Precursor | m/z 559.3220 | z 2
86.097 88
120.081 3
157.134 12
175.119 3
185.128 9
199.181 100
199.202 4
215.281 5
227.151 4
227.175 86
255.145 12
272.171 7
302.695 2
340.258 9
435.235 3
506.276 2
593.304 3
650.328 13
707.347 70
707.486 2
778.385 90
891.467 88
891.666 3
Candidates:
1) IIIAGGSAYPR - very strong, 99%
Mods: none
Precursor mass error: +0.3 ppm
Bonds covered: 9 of 10
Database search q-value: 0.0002
Order taken from the database: none
Annotated peaks: 86.10 -> imm. L/I, 157.13 -> internal IA-CO, 175.12 -> y1, 185.13 -> internal IA, 199.18 -> a2, 227.18 -> b2, 255.15 -> y2-NH3, 272.17 -> y2, 340.26 -> b3, 435.24 -> y3, 506.28 -> y4, 593.30 -> y5, 650.33 -> y6, 707.35 -> y7, 778.39 -> y8, 891.47 -> y9

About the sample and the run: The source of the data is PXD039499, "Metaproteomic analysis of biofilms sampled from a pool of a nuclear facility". Bead-beating extraction, short SDS-PAGE band, reduction and alkylation, trypsin digestion; nanoLC on C18, 60 min gradient, Q Exactive HF data-dependent top20. The sample: organism: biofilm bacterial community (Sphingomonas, Caulobacter, Acidovorax); material: biofilm scraped from pool wall; setting: storage pool for radioactive materials in a nuclear facility. Digest: trypsin. Spectra were acquired on Q Exactive HF.